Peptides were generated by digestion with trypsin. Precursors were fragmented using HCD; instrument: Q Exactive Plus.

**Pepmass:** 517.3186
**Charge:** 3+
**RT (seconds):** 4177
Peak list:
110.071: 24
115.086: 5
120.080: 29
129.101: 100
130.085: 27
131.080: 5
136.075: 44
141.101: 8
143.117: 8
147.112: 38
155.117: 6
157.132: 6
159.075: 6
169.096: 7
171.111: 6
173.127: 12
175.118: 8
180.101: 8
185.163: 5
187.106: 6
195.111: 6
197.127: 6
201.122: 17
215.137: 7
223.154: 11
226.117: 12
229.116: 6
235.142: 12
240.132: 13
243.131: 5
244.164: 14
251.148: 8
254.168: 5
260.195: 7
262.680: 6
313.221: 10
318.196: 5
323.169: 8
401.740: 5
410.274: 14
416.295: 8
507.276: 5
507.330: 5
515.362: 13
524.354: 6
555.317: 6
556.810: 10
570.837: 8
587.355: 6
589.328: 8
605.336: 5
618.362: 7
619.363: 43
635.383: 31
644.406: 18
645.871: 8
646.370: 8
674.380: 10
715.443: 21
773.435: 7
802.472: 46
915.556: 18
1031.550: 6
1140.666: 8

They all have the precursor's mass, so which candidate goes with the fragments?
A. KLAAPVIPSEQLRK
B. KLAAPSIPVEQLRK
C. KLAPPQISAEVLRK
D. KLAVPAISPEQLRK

C - KLAPPQISAEVLRK. b and y ions matched in the spectrum: 4 for A, 4 for B, 17 for C and 4 for D.

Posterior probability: 0.98
Ions assigned: 147.112 y1 | 416.295 y3 | 515.362 y4 | 644.406 y5 | 715.443 y6 | 802.472 y7 | 401.740 y7^2 | 915.556 y8 | 1140.666 y10 | 570.837 y10^2 | 619.363 y11^2 | 313.221 b3 | 410.274 b4 | 507.330 b5 | 254.168 b5^2 | 635.383 b6 | 318.196 b6^2 | 129.101 y1-H2O | 130.085 y1-NH3 | 645.871 y12-H2O^2 | 646.370 y12-NH3^2 | 197.127 b4-NH3^2 | 618.362 b6-NH3 | 131.080 SA-CO internal | 141.101 AP-CO internal | 159.075 SA internal | 169.096 AP internal | 173.127 IS-CO internal | 195.111 PP internal | 201.122 IS internal | 226.117 PQ internal | 229.116 EV internal | 323.169 PPQ internal